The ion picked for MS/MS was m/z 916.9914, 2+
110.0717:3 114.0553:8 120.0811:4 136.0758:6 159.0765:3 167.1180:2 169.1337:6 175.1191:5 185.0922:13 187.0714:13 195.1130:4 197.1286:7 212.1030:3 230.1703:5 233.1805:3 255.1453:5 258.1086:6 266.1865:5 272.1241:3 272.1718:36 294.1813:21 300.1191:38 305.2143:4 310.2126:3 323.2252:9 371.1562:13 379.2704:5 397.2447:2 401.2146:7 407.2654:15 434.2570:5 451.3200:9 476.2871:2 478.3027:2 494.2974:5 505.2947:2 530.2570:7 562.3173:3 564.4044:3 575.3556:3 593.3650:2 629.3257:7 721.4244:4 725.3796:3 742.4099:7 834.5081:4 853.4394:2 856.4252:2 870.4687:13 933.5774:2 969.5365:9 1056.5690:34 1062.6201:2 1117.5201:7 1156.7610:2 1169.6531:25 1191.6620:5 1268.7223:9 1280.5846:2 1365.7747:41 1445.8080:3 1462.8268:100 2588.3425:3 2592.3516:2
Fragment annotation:
b1	114.06
AD-CO internal	159.08
PP-CO internal	167.12
PV-CO internal	169.13
y1	175.12
b2	185.09
AD internal	187.07
PP internal	195.11
PV internal	197.13
y2-NH3	255.15
ADA internal	258.11
a3	272.12
y2	272.17
PPV internal	294.18
b3	300.12
PVL internal	310.21
b4	371.16
PVLS internal	397.24
y3	401.21
PPVL internal	407.27
PPVLS internal	494.30
y4	530.26
PPVLSV internal	593.37
y5	629.33
y6-NH3	725.38
y6	742.41
y7-NH3	853.44
y7	870.47
y8	969.54
y9	1056.57
y10	1169.65
y11	1268.72
y12	1365.77
y13-NH3	1445.81
y13	1462.83
Peptide: (ac)-AADAPPVLSVQLVEEPR
Confidence: secure, 99%
Modified residues: acetylation on the N-terminus | Formula: C81H133N21O27 | Monoisotopic mass: 1831.9680 Da | Explained intensity: 81% | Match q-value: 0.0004 | Organism: Python bivittatus | Residues the ladder does not order: none

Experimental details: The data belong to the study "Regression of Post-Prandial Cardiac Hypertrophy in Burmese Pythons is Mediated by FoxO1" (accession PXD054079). The sample was obtained from Python bivittatus. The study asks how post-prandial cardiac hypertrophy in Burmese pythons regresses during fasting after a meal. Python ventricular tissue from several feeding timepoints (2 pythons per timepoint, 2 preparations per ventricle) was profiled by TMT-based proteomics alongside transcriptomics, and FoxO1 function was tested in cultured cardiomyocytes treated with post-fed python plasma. The sample: material: heart ventricle tissue; mixed: pooled feeding timepoints (TMT multiplex). Proteolysis was carried out with trypsin. The mass spectrometer was Q Exactive HF-X. Note that fragments of known charge are reported as if singly charged.